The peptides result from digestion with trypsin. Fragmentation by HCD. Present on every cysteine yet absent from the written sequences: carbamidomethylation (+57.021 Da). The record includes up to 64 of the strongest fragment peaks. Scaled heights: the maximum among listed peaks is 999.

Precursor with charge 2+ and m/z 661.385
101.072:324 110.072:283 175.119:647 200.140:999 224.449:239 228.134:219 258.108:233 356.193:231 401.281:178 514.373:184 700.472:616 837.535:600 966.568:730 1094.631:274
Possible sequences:
- NLQEHSVILIR, very high
PTMs: none; Molecular formula: C58H100N18O17; Backbone bonds with an ion: 7 of 10; Measured neutral mass: 1320.755 Da
Fragment ions:
101.072 324 imm Q
110.072 283 imm H
175.119 647 y1
200.140 999 a2
224.449 239 ?
228.134 219 b2
258.108 233 int. QE
356.193 231 b3
401.281 178 y3
514.373 184 y4
700.472 616 y6
837.535 600 y7
966.568 730 y8
1094.631 274 y9